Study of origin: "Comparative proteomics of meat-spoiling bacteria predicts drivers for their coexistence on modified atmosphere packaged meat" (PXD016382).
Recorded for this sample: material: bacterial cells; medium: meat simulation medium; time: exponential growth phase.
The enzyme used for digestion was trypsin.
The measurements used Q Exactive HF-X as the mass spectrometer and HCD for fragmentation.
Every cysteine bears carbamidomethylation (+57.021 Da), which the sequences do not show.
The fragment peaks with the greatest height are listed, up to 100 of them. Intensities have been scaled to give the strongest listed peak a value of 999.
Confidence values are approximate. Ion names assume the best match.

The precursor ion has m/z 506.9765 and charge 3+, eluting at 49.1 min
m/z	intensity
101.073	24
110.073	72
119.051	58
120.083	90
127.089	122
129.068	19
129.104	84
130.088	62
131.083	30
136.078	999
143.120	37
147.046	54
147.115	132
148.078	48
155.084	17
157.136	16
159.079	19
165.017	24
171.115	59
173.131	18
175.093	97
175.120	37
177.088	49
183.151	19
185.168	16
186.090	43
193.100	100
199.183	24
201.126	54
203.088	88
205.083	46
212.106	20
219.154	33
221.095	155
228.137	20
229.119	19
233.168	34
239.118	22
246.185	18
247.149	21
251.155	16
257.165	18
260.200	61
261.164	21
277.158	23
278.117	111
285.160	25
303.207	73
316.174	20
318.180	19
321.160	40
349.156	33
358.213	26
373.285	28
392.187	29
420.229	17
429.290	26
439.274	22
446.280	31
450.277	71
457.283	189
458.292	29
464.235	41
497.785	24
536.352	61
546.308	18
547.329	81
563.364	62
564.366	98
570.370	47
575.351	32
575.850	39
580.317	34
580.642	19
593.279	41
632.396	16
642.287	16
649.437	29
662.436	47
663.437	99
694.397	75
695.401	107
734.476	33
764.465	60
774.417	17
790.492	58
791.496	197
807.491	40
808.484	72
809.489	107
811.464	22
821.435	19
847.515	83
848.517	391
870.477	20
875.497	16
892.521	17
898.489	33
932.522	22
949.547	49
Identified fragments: 136.078 immonium Y, 457.283 b5, 147.115 y1, 129.104 y1-H2O, 130.088 y1-NH3, 260.200 y2, 536.352 y4, 764.465 y6, 949.547 y8, 570.370 b6, 392.187 int DIY, 649.437 y5, 373.285 y3, 429.290 a5, 358.213 b4, 101.073 immonium Q, 439.274 b5-H2O, 932.522 y8-NH3, 870.477 b9, 892.521 y7, 875.497 y7-NH3
Peptide call: KASAVIGQDIYLLK [99%]
Modified residues: none
Molecular formula: C70H119N17O20
Precursor error: +17.1 ppm
Protein: Bifunctional ligase/repressor BirA (birA, A0AAW8R8J2)
Precursor neutral mass: 1517.908 Da
Residues whose order the peaks leave open: K1-A4
Probable second peptide in the scan: YGGAVLFGVK (2+, m/z 505.79): 221.095 b2, 246.185 y2, 278.117 b3, 303.207 y3, 349.156 b4, 450.277 y4, 563.364 y5, 662.436 y6, 790.492 y8, 847.515 y9